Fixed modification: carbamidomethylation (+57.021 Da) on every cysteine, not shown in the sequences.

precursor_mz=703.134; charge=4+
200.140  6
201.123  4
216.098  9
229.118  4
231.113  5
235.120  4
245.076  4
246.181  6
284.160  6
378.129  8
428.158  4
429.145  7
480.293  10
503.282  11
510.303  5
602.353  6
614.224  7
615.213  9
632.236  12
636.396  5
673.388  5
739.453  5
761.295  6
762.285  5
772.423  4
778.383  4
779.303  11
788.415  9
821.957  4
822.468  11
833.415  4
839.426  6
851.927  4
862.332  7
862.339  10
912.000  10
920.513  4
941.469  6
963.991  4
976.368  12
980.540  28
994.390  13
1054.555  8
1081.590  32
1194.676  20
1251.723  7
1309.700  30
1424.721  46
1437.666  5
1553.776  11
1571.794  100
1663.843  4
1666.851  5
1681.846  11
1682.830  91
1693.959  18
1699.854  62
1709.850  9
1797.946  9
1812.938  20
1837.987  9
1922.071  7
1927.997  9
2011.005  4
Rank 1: KGGPGITQSDLLVINKTDLADAVGADLK
Chance of being right: 90%
Mods: none
Formula: C122H209N33O42
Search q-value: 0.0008
Residues the ladder does not order: K1-I6, T7-D10, I14-D18, L19-A20, G24-K28
Assigned peaks:
200.140  6 n/a
201.123  4 n/a
216.098  9 n/a
229.118  4 n/a
231.113  5 n/a
235.120  4 n/a
245.076  4 n/a
246.181  6 n/a
284.160  6 n/a
378.129  8 n/a
428.158  4 n/a
429.145  7 n/a
480.293  10 n/a
503.282  11 y5
510.303  5 b6
602.353  6 y6
614.224  7 n/a
615.213  9 n/a
632.236  12 n/a
636.396  5 n/a
673.388  5 y7
739.453  5 n/a
761.295  6 n/a
762.285  5 n/a
772.423  4 y15^2
778.383  4 n/a
779.303  11 n/a
788.415  9 y8
821.957  4 y16^2
822.468  11 n/a
833.415  4 n/a
839.426  6 n/a
851.927  4 n/a
862.332  7 n/a
862.339  10 n/a
912.000  10 n/a
920.513  4 n/a
941.469  6 b10
963.991  4 n/a
976.368  12 n/a
980.540  28 n/a
994.390  13 n/a
1054.555  8 b11
1081.590  32 n/a
1194.676  20 n/a
1251.723  7 n/a
1309.700  30 n/a
1424.721  46 n/a
1437.666  5 n/a
1553.776  11 n/a
1571.794  100 n/a
1663.843  4 n/a
1666.851  5 n/a
1681.846  11 n/a
1682.830  91 n/a
1693.959  18 n/a
1699.854  62 n/a
1709.850  9 n/a
1797.946  9 n/a
1812.938  20 n/a
1837.987  9 b18
1922.071  7 n/a
1927.997  9 n/a
2011.005  4 n/a

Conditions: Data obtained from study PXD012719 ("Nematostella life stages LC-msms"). The biological material was derived from Nematostella vectensis. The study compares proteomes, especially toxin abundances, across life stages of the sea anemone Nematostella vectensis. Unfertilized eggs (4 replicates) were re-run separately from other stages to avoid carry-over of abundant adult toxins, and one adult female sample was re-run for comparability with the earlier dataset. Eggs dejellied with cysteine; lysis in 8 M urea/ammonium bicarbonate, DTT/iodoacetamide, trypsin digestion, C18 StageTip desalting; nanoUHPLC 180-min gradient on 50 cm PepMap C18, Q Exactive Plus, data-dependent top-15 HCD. Enzymatic digestion was performed using trypsin. Multiply charged fragments may be listed at their singly charged m/z, since the data were charge-deconvoluted.